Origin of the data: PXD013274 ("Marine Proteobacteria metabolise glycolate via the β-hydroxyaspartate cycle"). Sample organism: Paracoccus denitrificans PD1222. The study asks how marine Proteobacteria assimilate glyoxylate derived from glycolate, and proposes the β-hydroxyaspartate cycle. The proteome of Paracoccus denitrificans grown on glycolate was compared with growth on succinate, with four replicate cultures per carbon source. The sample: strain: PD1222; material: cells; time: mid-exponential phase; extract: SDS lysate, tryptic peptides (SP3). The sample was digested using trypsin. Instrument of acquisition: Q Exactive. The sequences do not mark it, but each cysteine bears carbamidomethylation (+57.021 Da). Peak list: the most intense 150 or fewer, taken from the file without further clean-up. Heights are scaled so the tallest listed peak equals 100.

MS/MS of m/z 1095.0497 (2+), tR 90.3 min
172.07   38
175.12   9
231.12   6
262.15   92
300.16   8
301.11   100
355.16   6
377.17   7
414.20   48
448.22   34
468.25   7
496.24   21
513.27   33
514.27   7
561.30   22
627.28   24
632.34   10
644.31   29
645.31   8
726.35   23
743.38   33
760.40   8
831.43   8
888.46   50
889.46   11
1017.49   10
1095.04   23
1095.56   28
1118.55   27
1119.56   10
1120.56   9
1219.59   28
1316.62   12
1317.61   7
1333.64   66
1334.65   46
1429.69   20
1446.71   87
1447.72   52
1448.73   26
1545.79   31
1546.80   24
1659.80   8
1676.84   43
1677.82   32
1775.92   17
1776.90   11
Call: NGEIVMVLNTTEGAQAIADSR, 99%
Formula: C90H153N27O34S | Calculated mass: 2188.0794 Da | Precursor error: +2.5 ppm | Bond coverage: 19 of 20 | Order taken from the database: N1-G2
Peak assignments:
  172.07 b2+
  175.12 y1+
  231.12 internal VM
  262.15 y2+
  300.16 internal GEI
  301.11 b3+
  377.17 y3+
  414.20 b4+
  448.22 y4+
  496.24 b5-NH3+
  513.27 b5+
  514.27 b5+ 13C
  561.30 y5+
  627.28 b6-NH3+
  632.34 y6+
  644.31 b6+
  645.31 b6+ 13C
  726.35 b7-NH3+
  743.38 b7+
  760.40 y7+
  831.43 y8+
  888.46 y9+
  889.46 y9+ 13C
  1017.49 y10+
  1118.55 y11+
  1119.56 y11+ 13C
  1120.56 y11+ 13C2
  1219.59 y12+
  1316.62 y13-NH3+
  1333.64 y13+
  1334.65 y13+ 13C
  1429.69 b14+
  1446.71 y14+
  1447.72 y14+ 13C
  1448.73 y14+ 13C2
  1545.79 y15+
  1546.80 y15+ 13C
  1659.80 y16-NH3+
  1676.84 y16+
  1775.92 y17+